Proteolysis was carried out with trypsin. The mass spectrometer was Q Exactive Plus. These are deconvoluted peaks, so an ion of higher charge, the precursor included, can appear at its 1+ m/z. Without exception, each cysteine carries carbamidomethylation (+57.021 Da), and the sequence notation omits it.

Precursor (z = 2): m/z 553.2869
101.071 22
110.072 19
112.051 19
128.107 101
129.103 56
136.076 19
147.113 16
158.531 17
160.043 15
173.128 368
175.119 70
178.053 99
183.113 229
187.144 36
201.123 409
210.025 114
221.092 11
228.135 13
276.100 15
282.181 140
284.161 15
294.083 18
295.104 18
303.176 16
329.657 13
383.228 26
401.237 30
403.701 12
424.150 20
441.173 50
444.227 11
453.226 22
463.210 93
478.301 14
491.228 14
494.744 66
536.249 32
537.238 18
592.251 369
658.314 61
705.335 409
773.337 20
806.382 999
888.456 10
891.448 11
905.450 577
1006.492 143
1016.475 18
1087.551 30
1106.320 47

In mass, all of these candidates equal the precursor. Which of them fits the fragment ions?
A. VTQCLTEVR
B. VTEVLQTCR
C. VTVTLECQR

Chosen: C (VTVTLECQR). Matched b and y fragment ions: 5 for A, 5 for B and 12 for C.

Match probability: 99%
Fragment ions: immonium Q = 101.071 | a2 = 173.128 | y1 = 175.119 | b2-H2O = 183.113 | b2 = 201.123 | b3-H2O = 282.181 | y2 = 303.176 | b4-H2O = 383.228 | b4 = 401.237 | y6(2+) = 403.701 | y7-H2O(2+) = 444.227 | y7(2+) = 453.226 | y3 = 463.210 | y8-H2O(2+) = 494.744 | y4 = 592.251 | y5 = 705.335 | y6 = 806.382 | y7 = 905.450 | y8 = 1006.492